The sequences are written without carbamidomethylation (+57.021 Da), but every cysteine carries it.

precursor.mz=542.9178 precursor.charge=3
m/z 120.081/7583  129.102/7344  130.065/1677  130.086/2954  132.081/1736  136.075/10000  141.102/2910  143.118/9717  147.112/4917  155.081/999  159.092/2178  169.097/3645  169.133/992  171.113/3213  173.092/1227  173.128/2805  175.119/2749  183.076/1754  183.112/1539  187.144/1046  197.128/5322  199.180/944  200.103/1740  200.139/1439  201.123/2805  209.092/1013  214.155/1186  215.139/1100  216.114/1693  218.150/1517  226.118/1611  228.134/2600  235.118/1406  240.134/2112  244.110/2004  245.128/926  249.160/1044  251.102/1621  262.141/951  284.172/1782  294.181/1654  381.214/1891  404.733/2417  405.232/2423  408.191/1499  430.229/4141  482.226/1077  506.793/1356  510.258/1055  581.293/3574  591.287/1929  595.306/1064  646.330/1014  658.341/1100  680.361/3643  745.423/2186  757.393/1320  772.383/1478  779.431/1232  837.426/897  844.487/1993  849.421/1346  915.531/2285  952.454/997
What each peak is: y1+ (147.112), y2+ (284.172), y5+ (591.287), y7+ (837.426), y8+ (952.454), b2+ (171.113), b3+ (228.134), y1-H2O+ (129.102), y1-NH3+ (130.086), a2+ (143.118), a3+ (200.139), imm. F (120.081), imm. Y (136.075), imm. W (159.092)
Putative IDs:
  AVGWTCDFVGSYHK (confidence 99%)
Mods: only the fixed ones
Molecular formula: C74H103N19O21S
Monoisotopic mass: 1625.7297 Da
Mass error: +1.2 ppm
Intensity explained: 39%
Precursor neutral mass: 1625.732 Da
Probably co-isolated: AQNKPFYVVAESFK [z=3] - b2+ (200.103), y2+ (294.181), y3+ (381.214), y4+ (510.258), y5+ (581.293), y6+ (680.361), y7+ (779.431), b7+ (849.421)

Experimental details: The sample under study is from Homo sapiens. Conditions of this sample: strain: RT-112; material: cultured cells; genotype: HDAC5 overexpression (lentiviral); health: urothelial carcinoma; medium: DMEM GlutaMAX with 10% fetal calf serum. Proteolysis was carried out with trypsin. Instrument used: Q Exactive. Fragmentation used: HCD.